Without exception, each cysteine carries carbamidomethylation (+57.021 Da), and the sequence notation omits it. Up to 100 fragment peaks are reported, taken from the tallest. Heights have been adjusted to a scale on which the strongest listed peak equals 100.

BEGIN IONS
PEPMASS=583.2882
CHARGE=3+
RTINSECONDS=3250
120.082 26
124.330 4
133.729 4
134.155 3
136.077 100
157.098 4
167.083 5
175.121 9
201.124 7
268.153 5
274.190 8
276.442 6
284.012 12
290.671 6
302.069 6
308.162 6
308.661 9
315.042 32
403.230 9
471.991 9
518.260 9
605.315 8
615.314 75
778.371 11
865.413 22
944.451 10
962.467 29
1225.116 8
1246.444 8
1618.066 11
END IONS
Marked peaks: y1 at 175.121, y2 at 274.190, y3 at 403.230, y4 at 518.260, y5 at 615.314, y5^2 at 308.162, y7 at 865.413, y8 at 962.467, y8-18 at 944.451, b5-18 at 605.315, int SL at 201.124, immonium F at 120.082, immonium Y at 136.077
Rank 1: QSLFFYPSYPDEVR
Posterior probability: 0.99
Backbone bonds with an ion: 7 of 13
From protein: Arylsulfatase A (ARSA, P15289)
Location: 371-384
Protein's organism: Homo sapiens
Observed mass: 1746.843 Da
Stretches of unproven order: Q1-Y6, S8-Y9

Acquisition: Taxon: Homo sapiens. enzyme=trypsin. Acquired with HCD fragmentation.